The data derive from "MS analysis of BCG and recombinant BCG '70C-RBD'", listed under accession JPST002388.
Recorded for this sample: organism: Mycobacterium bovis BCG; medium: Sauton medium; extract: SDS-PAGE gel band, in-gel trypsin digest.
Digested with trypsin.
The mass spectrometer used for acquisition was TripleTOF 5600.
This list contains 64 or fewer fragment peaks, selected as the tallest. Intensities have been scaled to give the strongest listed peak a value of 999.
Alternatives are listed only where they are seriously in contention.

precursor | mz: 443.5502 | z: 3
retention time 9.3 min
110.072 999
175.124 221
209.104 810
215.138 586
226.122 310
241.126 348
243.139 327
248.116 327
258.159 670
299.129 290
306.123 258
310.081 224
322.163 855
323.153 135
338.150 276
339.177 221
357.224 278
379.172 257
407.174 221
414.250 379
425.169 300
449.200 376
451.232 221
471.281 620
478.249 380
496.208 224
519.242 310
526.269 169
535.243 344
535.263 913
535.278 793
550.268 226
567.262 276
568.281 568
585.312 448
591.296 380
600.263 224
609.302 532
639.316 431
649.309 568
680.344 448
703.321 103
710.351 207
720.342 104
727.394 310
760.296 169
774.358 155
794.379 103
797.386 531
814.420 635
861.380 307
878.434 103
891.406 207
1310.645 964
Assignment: LEAHSAANGGVM[+15.9949]R (highly likely)
Calculated mass: 1327.6303 Da
Bonds covered: 5 of 12
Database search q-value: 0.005
Stretches of unproven order: L1-H4, S5-A6, G10-R13
Identified fragments: 110.072 (H immonium), 215.138 (a2), 226.122 (b4²⁺), 258.159 (y2-CH4SO), 357.224 (y3-CH4SO), 414.250 (y4-CH4SO), 451.232 (b4), 478.249 (y4), 535.243 (y11-NH3²⁺), 535.263 (y5), 585.312 (y6-CH4SO), 591.296 (b6-H2O), 609.302 (b6), 649.309 (y6), 680.344 (b7), 703.321 (y7-NH3), 720.342 (y7), 774.358 (y8-NH3), 794.379 (b8), 814.420 (y9-CH4SO), 861.380 (y9-NH3), 891.406 (b10-NH3)